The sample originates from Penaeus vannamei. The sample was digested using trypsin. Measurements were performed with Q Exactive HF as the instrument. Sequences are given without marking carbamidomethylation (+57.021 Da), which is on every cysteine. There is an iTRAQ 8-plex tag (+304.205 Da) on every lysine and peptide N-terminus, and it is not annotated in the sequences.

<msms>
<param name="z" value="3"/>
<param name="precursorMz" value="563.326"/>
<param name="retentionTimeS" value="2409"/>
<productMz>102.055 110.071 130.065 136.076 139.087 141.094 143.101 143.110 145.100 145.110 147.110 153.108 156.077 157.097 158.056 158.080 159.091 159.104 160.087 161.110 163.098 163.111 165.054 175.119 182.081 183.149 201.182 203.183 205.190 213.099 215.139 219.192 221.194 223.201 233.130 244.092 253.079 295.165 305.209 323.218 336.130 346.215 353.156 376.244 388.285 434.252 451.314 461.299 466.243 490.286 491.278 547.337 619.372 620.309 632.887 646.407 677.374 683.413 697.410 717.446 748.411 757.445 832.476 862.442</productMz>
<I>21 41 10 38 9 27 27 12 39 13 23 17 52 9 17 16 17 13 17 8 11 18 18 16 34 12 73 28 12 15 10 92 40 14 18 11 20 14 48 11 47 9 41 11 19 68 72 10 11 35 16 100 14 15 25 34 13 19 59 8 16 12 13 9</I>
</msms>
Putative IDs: {"ELVADKELY": "99%"}
Calculated monoisotopic mass: 1686.9654 Da
Backbone bonds with an ion: 8 of 8
Protein match: Choline transporter-like protein (C7M84_001388, A0A3R7PX50)
Residues whose order the peaks leave open: none
Labelled peaks:
* 182.081 = y1
* 295.165 = y2
* 434.252 = b1
* 547.337 = b2
* 646.407 = b3
* 717.446 = b4
* 832.476 = b5
* 632.887 = b6(2+)
* 697.410 = b7(2+)
* 619.372 = int ADK
* 677.374 = int DKE
* 748.411 = int ADKE
* 102.055 = immonium E
* 136.076 = immonium Y